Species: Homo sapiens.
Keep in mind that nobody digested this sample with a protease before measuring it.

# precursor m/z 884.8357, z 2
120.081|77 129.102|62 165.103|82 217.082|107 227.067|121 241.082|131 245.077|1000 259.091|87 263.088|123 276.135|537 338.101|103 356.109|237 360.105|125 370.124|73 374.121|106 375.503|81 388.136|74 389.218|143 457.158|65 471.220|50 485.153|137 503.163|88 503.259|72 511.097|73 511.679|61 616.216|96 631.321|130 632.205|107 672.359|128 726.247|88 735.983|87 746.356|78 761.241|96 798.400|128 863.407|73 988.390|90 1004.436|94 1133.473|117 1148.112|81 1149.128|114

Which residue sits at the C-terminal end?
It is aspartate (D).

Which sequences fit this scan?
FQINQDEEEEEDED - 99%

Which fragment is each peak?
120.081 imm F, 241.082 int. EE-H2O, 245.077 y2-H2O, 259.091 int. EE, 263.088 y2, 276.135 b2, 356.109 int. DEE-H2O, 360.105 y3-H2O, 370.124 int. EEE-H2O, 374.121 int. DEE, 388.136 int. EEE, 389.218 b3, 471.220 int. INQD, 503.163 int. DEEE, 503.259 b4, 631.321 b5, 746.356 b6, 1004.436 b8, 1133.473 b9

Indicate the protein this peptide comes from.
Large ribosomal subunit protein eL22 (RPL22, P35268), residues 115 to 128.